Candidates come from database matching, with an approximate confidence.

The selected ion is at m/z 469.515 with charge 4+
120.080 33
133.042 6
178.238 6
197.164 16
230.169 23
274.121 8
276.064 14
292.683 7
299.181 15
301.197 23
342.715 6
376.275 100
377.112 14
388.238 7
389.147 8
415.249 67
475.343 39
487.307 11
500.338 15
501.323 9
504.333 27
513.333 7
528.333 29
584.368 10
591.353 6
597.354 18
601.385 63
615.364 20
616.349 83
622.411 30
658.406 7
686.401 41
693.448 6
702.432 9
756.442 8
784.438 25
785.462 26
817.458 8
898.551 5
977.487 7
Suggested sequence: [TMT6plex]-ANISAVIC[Carbamidomethyl]DTPQK[TMT6plex]
Confidence in the match: very strong, 99%
Elemental formula: C75[13C]8H141N19[15N]2O25S
Theoretical neutral mass: 1874.0337 Da
Backbone bonds with an ion: 11 of 12
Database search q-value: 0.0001
Organism: Felis catus
Residues whose order the peaks leave open: A1-N2
What each peak is:
120.080 33 unassigned
133.042 6 imm C(cam)
178.238 6 unassigned
197.164 16 unassigned
230.169 23 tag ion
274.121 8 internal IC[Carbamidomethyl]
276.064 14 internal C[Carbamidomethyl]D
292.683 7 y3-NH3++
299.181 15 unassigned
301.197 23 y3++
342.715 6 y4-H2O++
376.275 100 y1
377.112 14 internal C[Carbamidomethyl]DT
388.238 7 unassigned
389.147 8 internal IC[Carbamidomethyl]D
415.249 67 b2
475.343 39 unassigned
487.307 11 y2-NH3
500.338 15 a3
501.323 9 unassigned
504.333 27 y2
513.333 7 unassigned
528.333 29 b3
584.368 10 unassigned
591.353 6 unassigned
597.354 18 b4-H2O
601.385 63 y3
615.364 20 b4
616.349 83 unassigned
622.411 30 unassigned
658.406 7 a5
686.401 41 b5
693.448 6 unassigned
702.432 9 y4
756.442 8 unassigned
784.438 25 unassigned
785.462 26 b6
817.458 8 y5
898.551 5 b7
977.487 7 y6

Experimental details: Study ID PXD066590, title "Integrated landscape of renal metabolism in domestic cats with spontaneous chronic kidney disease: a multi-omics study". Taxon: Felis catus. Conditions of this sample: material: kidney cortex. The digesting enzyme was trypsin. The peptides were measured on Orbitrap Fusion Lumos.